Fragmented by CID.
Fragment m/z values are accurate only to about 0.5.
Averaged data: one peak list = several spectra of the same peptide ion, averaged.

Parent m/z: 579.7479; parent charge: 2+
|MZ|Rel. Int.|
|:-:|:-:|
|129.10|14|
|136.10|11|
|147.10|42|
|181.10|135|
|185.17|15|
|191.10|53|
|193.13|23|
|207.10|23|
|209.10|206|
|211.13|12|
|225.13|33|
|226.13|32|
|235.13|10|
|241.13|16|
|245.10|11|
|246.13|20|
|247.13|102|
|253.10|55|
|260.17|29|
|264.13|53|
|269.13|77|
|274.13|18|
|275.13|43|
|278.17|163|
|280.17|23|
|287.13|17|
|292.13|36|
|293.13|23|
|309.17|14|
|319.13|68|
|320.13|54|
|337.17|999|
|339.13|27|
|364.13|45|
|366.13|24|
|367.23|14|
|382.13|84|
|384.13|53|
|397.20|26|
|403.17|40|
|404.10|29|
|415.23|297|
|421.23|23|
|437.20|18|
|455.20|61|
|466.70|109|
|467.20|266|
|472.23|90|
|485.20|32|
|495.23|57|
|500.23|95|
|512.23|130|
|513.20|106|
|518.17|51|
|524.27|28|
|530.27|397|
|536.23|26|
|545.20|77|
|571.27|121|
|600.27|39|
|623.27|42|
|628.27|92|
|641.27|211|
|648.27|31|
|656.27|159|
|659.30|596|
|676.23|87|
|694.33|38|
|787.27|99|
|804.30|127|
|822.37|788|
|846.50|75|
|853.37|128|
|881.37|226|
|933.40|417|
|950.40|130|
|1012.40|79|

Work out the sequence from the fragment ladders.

From precursor m/z 579.7479 and charge 2+, the neutral mass comes to 1157.481 Da.

y ions read from the C-terminal end; the starting point is water plus a proton (19.018):
y1 147.10: +128.08 = K/Q
y2 278.17: +131.07 = M
y3 415.23: +137.06 = H
y4 530.27: +115.04 = D
y5 659.30: +129.03 = E
y6 822.37: +163.07 = Y
y7 950.40: +128.03 = K/Q
What remains between the final y ion and the whole peptide (MH+)? 208.09 = a gap that could be A + H

b series, N-terminal end first, starting from the mass of a proton (1.007):
b2 209.10: +208.09 = a gap that could be A + H
b3 337.17: +128.07 = K/Q
b4 500.23: +163.06 = Y
b ion 881.37: +381.14 = an unassigned stretch
b ion 1012.40: +131.03 = M
From the final b ion to the full peptide (MH+, water subtracted): 128.08 = K/Q

Combined: <gap 208.09>(K/Q)YEDHM(K/Q). These steps give only the mass of each gap.

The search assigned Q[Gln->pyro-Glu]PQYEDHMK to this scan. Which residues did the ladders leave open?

208.09 = Q[Gln->pyro-Glu]P (calculated 208.085)
Its calculated mass is 1157.481 Da, and the precursor gives 1157.481.

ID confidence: near certain, 99%
Peaks accounted for: 129.10 y1-H2O | 136.10 imm Y | 147.10 y1 | 181.10 a2 | 191.10 b2-H2O | 209.10 b2 | 260.17 y2-H2O | 278.17 y2 | 309.17 a3 | 319.13 b3-H2O | 337.17 b3 | 397.20 y3-H2O | 415.23 y3 | 466.70 y7-H2O²⁺ | 472.23 a4 | 500.23 b4 | 512.23 y4-H2O | 524.27 y8²⁺ | 530.27 y4 | 641.27 y5-H2O | 659.30 y5 | 804.30 y6-H2O | 822.37 y6 | 853.37 a7 | 881.37 b7 | 933.40 y7-NH3 | 950.40 y7 | 1012.40 b8